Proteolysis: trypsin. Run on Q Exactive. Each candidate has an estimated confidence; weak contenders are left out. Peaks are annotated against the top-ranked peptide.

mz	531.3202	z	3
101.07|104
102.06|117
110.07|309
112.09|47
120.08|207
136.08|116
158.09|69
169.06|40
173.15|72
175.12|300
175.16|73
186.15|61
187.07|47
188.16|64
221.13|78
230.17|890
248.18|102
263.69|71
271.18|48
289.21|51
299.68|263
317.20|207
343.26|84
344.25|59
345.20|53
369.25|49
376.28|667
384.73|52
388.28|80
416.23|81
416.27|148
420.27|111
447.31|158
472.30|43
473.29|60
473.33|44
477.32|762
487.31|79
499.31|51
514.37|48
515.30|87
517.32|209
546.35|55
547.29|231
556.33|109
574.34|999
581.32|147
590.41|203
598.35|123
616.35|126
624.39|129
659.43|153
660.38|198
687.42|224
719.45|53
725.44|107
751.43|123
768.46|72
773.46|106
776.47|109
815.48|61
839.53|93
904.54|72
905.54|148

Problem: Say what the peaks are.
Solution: 230.17 [cleaved tag] | 477.32 [y2] | 376.28 [y1] | 299.68 [b3++] | 120.08 [immonium F] | 581.32 [b3-NH3] | 624.39 [y3] | 751.43 [b5-NH3] | 598.35 [b3] | 725.44 [y4] | 768.46 [b5] | 384.73 [b5++] | 112.09 [immonium R-NH3]

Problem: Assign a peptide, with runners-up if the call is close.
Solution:
1) [TMT6plex]-RPDLGVTFTK[TMT6plex]: fairly confident, 95%
Likely interfering peptide: [TMT6plex]-SVTGIQGELTK[TMT6plex], 3+, precursor 530.99. Ions: 416.27 [b2] | 517.32 [b3] | 574.34 [b4] | 590.41 [y3] | 687.42 [b5] | 719.45 [y4] | 776.47 [y5] | 815.48 [b6]